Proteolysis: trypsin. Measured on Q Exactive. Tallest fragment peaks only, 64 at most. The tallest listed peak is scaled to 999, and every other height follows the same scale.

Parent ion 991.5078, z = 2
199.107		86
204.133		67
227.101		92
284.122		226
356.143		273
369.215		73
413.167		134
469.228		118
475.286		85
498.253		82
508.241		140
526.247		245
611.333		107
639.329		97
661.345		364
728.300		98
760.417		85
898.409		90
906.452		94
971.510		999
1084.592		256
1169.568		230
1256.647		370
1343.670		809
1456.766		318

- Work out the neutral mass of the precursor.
  Applying (m/z − 1.00728) × 2 yields 1981.001 Da.

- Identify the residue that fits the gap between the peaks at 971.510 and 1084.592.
  The observed gap, 113.082, agrees with the residue mass of leucine or isoleucine (L/I), 113.084.

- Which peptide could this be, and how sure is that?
  - LGPEEISGDIPNVGESALGK (firm)

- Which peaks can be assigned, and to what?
  199.107 is int(PE-CO), 204.133 is y2, 227.101 is int(PE), 284.122 is int(GPE), 356.143 is int(PEE), 413.167 is int(GPEE), 469.228 is int(PEEI), 475.286 is y5, 498.253 is a5, 508.241 is b5-H2O, 526.247 is b5, 611.333 is a6, 639.329 is b6, 661.345 is y7, 760.417 is y8, 898.409 is b9, 906.452 is y18^2+, 971.510 is y10, 1084.592 is y11, 1256.647 is y13, 1343.670 is y14, 1456.766 is y15

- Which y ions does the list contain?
  y2, y5, y7, y8, y10, y11, y13, y14, y15 and y18.

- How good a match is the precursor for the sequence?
  The error is +0.3 ppm, given a calculated m/z of 991.5075.

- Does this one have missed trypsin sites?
  None.